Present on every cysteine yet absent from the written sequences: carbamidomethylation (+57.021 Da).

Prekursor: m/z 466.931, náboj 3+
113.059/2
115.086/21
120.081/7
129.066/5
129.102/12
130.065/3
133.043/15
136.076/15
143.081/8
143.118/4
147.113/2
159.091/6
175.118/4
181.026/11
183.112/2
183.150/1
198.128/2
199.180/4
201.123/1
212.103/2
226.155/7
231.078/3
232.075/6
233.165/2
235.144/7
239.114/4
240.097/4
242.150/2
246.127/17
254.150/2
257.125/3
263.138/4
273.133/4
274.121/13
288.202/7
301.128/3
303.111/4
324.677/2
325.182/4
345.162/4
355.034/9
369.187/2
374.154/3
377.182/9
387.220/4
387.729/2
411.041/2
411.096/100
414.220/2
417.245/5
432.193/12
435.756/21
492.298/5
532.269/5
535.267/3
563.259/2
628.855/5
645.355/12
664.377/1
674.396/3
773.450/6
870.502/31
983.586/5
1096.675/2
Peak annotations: y1 (175.12) | y2 (288.20) | y3 (417.25) | y4 (532.27) | y5 (645.36) | y6 (773.45) | y7 (870.50) | y7++ (435.76) | y8 (983.59) | y8++ (492.30) | y9 (1096.68) | y10++ (628.86) | y11++ (664.38) | b2 (143.08) | b3 (303.11) | a2 (115.09) | imm C(cam) (133.04)
ID: AACLLPKLDELR (confidence 99%)
Calculated monoisotopic mass: 1397.7701 Da
Protein: Albumin (ALB, P02768)
Position in protein: 199-210
Protein's organism: Homo sapiens
Neutral mass: 1397.771 Da

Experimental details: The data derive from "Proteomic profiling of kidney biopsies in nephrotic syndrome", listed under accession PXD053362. In terms of species, the sample is from Homo sapiens. Conditions of this sample: material: laser-microdissected kidney biopsy tissue (FFPE); clinical group: idiopathic nephrotic syndrome. The enzyme used for digestion was trypsin. Instrument: Orbitrap Exploris 480; fragmentation: HCD.